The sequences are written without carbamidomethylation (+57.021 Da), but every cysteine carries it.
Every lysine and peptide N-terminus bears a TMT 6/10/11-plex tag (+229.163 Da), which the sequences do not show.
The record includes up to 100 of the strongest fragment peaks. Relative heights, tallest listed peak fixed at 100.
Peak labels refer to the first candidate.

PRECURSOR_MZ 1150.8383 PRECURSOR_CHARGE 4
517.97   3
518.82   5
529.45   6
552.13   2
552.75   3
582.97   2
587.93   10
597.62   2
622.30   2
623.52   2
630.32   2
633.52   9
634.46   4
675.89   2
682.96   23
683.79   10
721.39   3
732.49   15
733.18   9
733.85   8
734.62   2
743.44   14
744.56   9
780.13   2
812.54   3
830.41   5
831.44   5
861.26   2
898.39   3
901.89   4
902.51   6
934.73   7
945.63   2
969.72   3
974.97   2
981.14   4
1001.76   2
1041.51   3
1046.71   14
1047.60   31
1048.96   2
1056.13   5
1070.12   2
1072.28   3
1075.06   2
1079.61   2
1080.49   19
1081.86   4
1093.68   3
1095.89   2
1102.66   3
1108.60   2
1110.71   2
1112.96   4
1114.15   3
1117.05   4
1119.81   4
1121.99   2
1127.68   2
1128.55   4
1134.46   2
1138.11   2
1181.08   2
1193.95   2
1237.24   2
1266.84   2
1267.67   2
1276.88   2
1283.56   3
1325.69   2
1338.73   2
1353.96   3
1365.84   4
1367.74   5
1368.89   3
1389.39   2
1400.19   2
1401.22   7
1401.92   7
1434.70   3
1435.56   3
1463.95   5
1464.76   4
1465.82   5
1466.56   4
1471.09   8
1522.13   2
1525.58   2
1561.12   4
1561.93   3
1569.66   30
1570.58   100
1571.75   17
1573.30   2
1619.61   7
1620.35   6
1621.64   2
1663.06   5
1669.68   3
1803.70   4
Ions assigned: {"b3": 529.45, "b4": 630.32, "b10(2+)": 633.52, "b11(2+)": 682.96, "b12(2+)": 732.49, "b5": 743.44, "b6-18": 812.54, "b6": 830.41, "y26(3+)": 1046.71, "y17(2+)": 1080.49, "y12": 1435.56, "b12": 1463.95, "b12 isotope": 1464.76, "y26(2+)": 1569.66}
Ranked matches:
1) AIDTISFGCAVVPTPQDQIAQKPPDGCYIYGLYAEGAR	high, 90%
Modified residues: only the fixed ones; Monoisotopic mass: 4599.3184 Da; Intensity explained: 26%; Cleavages seen: 9 of 37; Species: Paratrimastix pyriformis; Order taken from the database: A1-D3, F7-A10, P13-Q21, K22-G26, C27-R38

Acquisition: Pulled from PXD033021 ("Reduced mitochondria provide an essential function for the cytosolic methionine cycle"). Organism: Paratrimastix pyriformis. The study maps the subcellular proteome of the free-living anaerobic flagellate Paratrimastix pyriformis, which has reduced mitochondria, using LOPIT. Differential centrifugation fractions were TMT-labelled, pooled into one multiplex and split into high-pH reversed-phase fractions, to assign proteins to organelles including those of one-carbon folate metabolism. The digesting enzyme was trypsin. Spectra were acquired by CID fragmentation; the instrument was Orbitrap Fusion. Expect fragment mass errors of up to 0.5 m/z.